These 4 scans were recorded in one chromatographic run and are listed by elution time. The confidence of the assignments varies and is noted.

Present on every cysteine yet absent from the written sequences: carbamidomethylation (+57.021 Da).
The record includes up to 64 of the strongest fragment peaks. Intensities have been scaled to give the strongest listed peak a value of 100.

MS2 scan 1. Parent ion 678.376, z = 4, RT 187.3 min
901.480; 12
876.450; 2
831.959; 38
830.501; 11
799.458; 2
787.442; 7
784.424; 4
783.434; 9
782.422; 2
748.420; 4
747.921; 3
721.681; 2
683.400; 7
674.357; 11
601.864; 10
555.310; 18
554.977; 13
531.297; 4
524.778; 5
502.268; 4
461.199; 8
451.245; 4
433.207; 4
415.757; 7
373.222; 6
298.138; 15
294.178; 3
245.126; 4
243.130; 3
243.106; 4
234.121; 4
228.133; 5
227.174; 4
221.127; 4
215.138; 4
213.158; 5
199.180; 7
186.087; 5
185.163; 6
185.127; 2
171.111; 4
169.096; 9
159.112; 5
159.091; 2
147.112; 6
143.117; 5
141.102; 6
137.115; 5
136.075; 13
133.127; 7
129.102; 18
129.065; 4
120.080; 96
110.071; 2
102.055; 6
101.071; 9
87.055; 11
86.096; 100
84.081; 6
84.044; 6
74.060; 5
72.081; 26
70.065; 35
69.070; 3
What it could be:
- GAFRIEINFPAEYPFKPPKITFK (prob. 99%)
Observed mass: 2709.475 Da
Peak labels:
901.480; 12 b8
876.450; 2 ?
831.959; 38 y14 2+
830.501; 11 y7
799.458; 2 ?
787.442; 7 b7
784.424; 4 ?
783.434; 9 y13 2+
782.422; 2 ?
748.420; 4 y12 2+ isotope
747.921; 3 y12 2+
721.681; 2 ?
683.400; 7 y11 2+
674.357; 11 b6
601.864; 10 y10 2+
555.310; 18 y14 3+ isotope
554.977; 13 y14 3+
531.297; 4 ?
524.778; 5 b9 2+
502.268; 4 ?
461.199; 8 int(PAEY)
451.245; 4 b8 2+
433.207; 4 ?
415.757; 7 y7 2+
373.222; 6 int(PFK)
298.138; 15 int(PAE)
294.178; 3 y2
245.126; 4 int(FP)
243.130; 3 int(IE)
243.106; 4 ?
234.121; 4 ?
228.133; 5 int(IN)
227.174; 4 ?
221.127; 4 ?
215.138; 4 int(IT)
213.158; 5 ?
199.180; 7 ?
186.087; 5 ?
185.163; 6 ?
185.127; 2 ?
171.111; 4 ?
169.096; 9 int(PA)
159.112; 5 ?
159.091; 2 ?
147.112; 6 y1
143.117; 5 ?
141.102; 6 int(PA-CO)
137.115; 5 ?
136.075; 13 imm Y
133.127; 7 ?
129.102; 18 y1-H2O
129.065; 4 b2
120.080; 96 imm F
110.071; 2 ?
102.055; 6 imm E
101.071; 9 a2
87.055; 11 imm N
86.096; 100 imm L/I
84.081; 6 imm K-NH3
84.044; 6 imm E-H2O
74.060; 5 y1 2+
72.081; 26 ?
70.065; 35 imm P
69.070; 3 ?

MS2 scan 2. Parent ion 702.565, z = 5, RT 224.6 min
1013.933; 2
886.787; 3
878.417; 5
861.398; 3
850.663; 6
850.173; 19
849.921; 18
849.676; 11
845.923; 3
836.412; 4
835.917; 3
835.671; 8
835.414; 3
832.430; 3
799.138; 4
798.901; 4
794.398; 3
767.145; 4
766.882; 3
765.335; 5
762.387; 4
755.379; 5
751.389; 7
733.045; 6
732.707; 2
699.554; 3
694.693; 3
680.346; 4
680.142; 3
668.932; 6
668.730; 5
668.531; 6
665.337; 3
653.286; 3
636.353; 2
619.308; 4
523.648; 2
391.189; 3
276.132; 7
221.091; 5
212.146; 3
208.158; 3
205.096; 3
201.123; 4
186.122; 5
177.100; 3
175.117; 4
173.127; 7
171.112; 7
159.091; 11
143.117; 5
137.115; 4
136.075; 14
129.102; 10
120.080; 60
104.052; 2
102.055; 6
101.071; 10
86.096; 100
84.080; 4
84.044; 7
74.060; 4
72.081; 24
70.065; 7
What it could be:
- LGFEEFKYLWNNIKRWQAIYKQFDTDR (prob. 90%)
Observed mass: 3507.789 Da
Peak labels:
1013.933; 2 ?
886.787; 3 y20 3+
878.417; 5 ?
861.398; 3 ?
850.663; 6 ?
850.173; 19 ?
849.921; 18 ?
849.676; 11 ?
845.923; 3 ?
836.412; 4 ?
835.917; 3 ?
835.671; 8 ?
835.414; 3 ?
832.430; 3 y19 3+
799.138; 4 ?
798.901; 4 ?
794.398; 3 ?
767.145; 4 ?
766.882; 3 ?
765.335; 5 ?
762.387; 4 ?
755.379; 5 ?
751.389; 7 ?
733.045; 6 ?
732.707; 2 y17 3+
699.554; 3 ?
694.693; 3 y16 3+
680.346; 4 ?
680.142; 3 ?
668.932; 6 y25 5+ 2nd isotope
668.730; 5 y25 5+ isotope
668.531; 6 y25 5+
665.337; 3 ?
653.286; 3 y5
636.353; 2 ?
619.308; 4 ?
523.648; 2 ?
391.189; 3 y3
276.132; 7 int(QF)
221.091; 5 ?
212.146; 3 ?
208.158; 3 ?
205.096; 3 int(GF)
201.123; 4 ?
186.122; 5 ?
177.100; 3 int(GF-CO)
175.117; 4 y1
173.127; 7 ?
171.112; 7 b2
159.091; 11 imm W
143.117; 5 a2
137.115; 4 ?
136.075; 14 imm Y
129.102; 10 ?
120.080; 60 imm F
104.052; 2 ?
102.055; 6 imm E
101.071; 10 imm Q
86.096; 100 imm L/I
84.080; 4 imm K-NH3
84.044; 7 imm E-H2O
74.060; 4 imm T
72.081; 24 ?
70.065; 7 ?

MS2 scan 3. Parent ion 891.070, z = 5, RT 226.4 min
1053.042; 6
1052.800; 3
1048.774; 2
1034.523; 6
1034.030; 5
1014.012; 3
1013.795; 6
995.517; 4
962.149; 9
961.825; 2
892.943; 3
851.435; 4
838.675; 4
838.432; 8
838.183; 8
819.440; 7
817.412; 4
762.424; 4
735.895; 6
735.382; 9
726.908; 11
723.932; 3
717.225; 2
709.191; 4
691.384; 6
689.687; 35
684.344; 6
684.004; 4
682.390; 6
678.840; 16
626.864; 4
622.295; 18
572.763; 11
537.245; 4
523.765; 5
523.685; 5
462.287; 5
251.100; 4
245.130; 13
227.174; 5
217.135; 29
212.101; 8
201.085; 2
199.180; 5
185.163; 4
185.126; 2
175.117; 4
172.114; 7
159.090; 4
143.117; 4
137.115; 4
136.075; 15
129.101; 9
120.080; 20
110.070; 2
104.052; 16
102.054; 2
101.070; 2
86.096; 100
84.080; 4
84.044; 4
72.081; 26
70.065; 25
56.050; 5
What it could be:
- MLAEDELRDAVLLVFANKQDLPNAM(+15.99)NAAEITDKLGLHSLR (prob. 90%)
Observed mass: 4450.314 Da
Peak labels:
1053.042; 6 ?
1052.800; 3 ?
1048.774; 2 ?
1034.523; 6 y19 2+ isotope
1034.030; 5 y19 2+
1014.012; 3 ?
1013.795; 6 ?
995.517; 4 ?
962.149; 9 ?
961.825; 2 y26 3+
892.943; 3 ?
851.435; 4 ?
838.675; 4 ?
838.432; 8 ?
838.183; 8 ?
819.440; 7 y15 2+
817.412; 4 ?
762.424; 4 y14 2+
735.895; 6 ?
735.382; 9 b13 2+
726.908; 11 y13 2+
723.932; 3 ?
717.225; 2 ?
709.191; 4 ?
691.384; 6 y12 2+
689.687; 35 y19 3+
684.344; 6 ?
684.004; 4 ?
682.390; 6 y6
678.840; 16 b12 2+
626.864; 4 y11 2+
622.295; 18 b11 2+
572.763; 11 b10 2+
537.245; 4 b9 2+
523.765; 5 ?
523.685; 5 ?
462.287; 5 y8 2+
251.100; 4 ?
245.130; 13 b2
227.174; 5 int(LL)
217.135; 29 a2
212.101; 8 int(PN)
201.085; 2 int(AE)
199.180; 5 int(LL-CO)
185.163; 4 ?
185.126; 2 int(LA)
175.117; 4 y1
172.114; 7 ?
159.090; 4 ?
143.117; 4 ?
137.115; 4 ?
136.075; 15 ?
129.101; 9 ?
120.080; 20 imm F
110.070; 2 imm H
104.052; 16 imm M
102.054; 2 imm E
101.070; 2 imm Q
86.096; 100 imm L/I
84.080; 4 imm K-NH3
84.044; 4 imm E-H2O
72.081; 26 imm V
70.065; 25 imm P
56.050; 5 ?

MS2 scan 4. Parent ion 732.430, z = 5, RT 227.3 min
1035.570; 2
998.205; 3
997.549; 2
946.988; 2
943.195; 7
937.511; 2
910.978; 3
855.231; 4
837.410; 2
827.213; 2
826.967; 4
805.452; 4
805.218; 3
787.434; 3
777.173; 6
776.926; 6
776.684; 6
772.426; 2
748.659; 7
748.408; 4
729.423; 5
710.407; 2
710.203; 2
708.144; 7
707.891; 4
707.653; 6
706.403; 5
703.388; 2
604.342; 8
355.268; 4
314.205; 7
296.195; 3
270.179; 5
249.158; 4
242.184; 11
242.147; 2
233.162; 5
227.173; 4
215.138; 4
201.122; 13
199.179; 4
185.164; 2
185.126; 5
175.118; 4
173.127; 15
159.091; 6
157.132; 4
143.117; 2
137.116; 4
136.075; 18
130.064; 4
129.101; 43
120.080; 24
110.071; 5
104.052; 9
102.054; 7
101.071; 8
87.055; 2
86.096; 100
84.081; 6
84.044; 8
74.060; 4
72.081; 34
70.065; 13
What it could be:
- LKLSILYPATTGRNFDEILRVVISLQLTAEKR (prob. 60%)
- something else (prob. 40%)
Observed mass: 3657.114 Da
Peak labels:
1035.570; 2 ?
998.205; 3 ?
997.549; 2 y26 3+
946.988; 2 ?
943.195; 7 y25 3+
937.511; 2 ?
910.978; 3 ?
855.231; 4 ?
837.410; 2 ?
827.213; 2 ?
826.967; 4 ?
805.452; 4 ?
805.218; 3 ?
787.434; 3 ?
777.173; 6 ?
776.926; 6 ?
776.684; 6 ?
772.426; 2 ?
748.659; 7 ?
748.408; 4 ?
729.423; 5 ?
710.407; 2 ?
710.203; 2 ?
708.144; 7 ?
707.891; 4 ?
707.653; 6 ?
706.403; 5 ?
703.388; 2 ?
604.342; 8 y5
355.268; 4 b3
314.205; 7 int(LSI)
296.195; 3 int(LSI-H2O)
270.179; 5 ?
249.158; 4 ?
242.184; 11 b2
242.147; 2 int(LQ)
233.162; 5 ?
227.173; 4 int(IL)
215.138; 4 int(LT)
201.122; 13 int(LS)
199.179; 4 int(IL-CO)
185.164; 2 ?
185.126; 5 ?
175.118; 4 y1
173.127; 15 int(LS-CO)
159.091; 6 ?
157.132; 4 ?
143.117; 2 ?
137.116; 4 ?
136.075; 18 imm Y
130.064; 4 ?
129.101; 43 ?
120.080; 24 imm F
110.071; 5 ?
104.052; 9 ?
102.054; 7 imm E
101.071; 8 imm Q
87.055; 2 imm N
86.096; 100 imm L/I
84.081; 6 imm K-NH3
84.044; 8 imm E-H2O
74.060; 4 imm T
72.081; 34 imm V
70.065; 13 imm P

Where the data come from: Derived from Homo sapiens. Sample conditions: strain: U2OS; material: cells; method: SILAC labelling, Q Exactive. The digesting enzyme was trypsin. Which fragmentation method? HCD.